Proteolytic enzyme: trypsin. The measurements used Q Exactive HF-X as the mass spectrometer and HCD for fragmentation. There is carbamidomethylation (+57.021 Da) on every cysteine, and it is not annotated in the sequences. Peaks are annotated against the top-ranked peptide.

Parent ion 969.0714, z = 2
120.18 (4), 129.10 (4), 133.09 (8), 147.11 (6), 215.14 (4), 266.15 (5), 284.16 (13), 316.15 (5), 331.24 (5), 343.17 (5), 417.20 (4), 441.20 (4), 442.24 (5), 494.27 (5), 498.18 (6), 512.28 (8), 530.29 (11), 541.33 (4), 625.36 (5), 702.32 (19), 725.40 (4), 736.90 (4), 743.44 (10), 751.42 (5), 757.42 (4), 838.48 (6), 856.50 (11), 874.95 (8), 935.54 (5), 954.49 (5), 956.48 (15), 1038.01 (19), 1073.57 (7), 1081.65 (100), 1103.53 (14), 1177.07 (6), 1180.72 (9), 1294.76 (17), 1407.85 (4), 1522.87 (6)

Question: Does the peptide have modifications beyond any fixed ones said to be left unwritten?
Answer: Negative.

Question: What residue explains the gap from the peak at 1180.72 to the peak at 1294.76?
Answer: The interval measures 114.04 and matches asparagine (N), residue mass 114.04.

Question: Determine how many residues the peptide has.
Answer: The peptide has 18 residues.

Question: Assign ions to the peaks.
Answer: 147.11 = y1 +K, 331.24 = y3 +AL, 1081.65 = y10, 541.33 = y10^2+, 1180.72 = y11 +V, 1294.76 = y12 +N, 1407.85 = y13 +I, 1522.87 = y14 +D, 215.14 = b2 +LT, 530.29 = b5 +SID, 757.42 = b7 +IN, 129.10 = y1-18, 284.16 = b3-18, 512.28 = b5-18, 625.36 = b6-18, 838.48 = b8-18, 935.54 = b9-18, 316.15 = internal SID, 343.17 = internal DIN, 417.20 = internal TSID, 442.24 = internal DINV

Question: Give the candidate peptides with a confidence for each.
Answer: LTSIDINVPQLGQQVALK (prob. 99%)

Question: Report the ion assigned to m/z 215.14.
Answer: The ion b2 gives the peak at m/z 215.14; it corresponds to the first 2 residues (LT), charge 1+.

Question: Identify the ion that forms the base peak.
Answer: The signal at m/z 1081.65 is annotated y10: the last 10 residues (PQLGQQVALK), charge 1+.

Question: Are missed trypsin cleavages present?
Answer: Missed sites: 0.